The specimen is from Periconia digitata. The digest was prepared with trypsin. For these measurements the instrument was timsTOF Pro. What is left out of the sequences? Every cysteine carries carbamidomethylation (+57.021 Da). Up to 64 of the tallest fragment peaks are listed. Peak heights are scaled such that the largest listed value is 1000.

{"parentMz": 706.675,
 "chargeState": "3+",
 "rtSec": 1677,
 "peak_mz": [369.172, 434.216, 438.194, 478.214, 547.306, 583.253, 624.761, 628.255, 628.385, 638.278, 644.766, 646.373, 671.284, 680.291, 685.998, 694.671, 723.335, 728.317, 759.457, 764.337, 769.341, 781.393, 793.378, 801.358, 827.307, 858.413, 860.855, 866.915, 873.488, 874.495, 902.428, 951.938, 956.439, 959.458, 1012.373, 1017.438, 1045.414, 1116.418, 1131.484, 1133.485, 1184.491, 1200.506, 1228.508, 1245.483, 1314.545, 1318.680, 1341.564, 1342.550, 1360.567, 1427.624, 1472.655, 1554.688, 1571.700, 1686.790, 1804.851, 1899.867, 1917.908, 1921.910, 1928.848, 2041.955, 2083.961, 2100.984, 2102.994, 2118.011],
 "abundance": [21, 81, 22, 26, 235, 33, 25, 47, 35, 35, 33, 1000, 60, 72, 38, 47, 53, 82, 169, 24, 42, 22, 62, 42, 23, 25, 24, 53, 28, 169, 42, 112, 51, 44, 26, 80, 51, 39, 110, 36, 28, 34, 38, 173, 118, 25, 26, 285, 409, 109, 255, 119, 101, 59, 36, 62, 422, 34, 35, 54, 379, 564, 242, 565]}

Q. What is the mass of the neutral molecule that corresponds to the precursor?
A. With 1.00728 as the proton mass, (m/z − 1.00728) × 3 = 2117.003 Da.

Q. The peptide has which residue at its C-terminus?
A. Lysine [K].

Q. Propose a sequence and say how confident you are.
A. SLNAFHMSENNNIVIESAK
Conf.: firm, 99%
Alternative assignments: none found

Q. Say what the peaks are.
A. 369.172 b4-17, 434.216 y4, 547.306 y5, 646.373 y6, 671.284 b12-18^2, 680.291 b12^2, 728.317 b13-17^2, 759.457 y7, 793.378 y14^2, 801.358 b7, 858.413 y15-17^2, 866.915 y15^2, 873.488 y8, 902.428 y16^2, 959.458 y17^2, 1017.438 b9, 1131.484 b10, 1228.508 b11-17, 1341.564 b12-18, 1342.550 b12-17, 1472.655 b13, 1554.688 b14-17, 1571.700 b14, 1899.867 y17-18, 1917.908 y17, 2118.011 p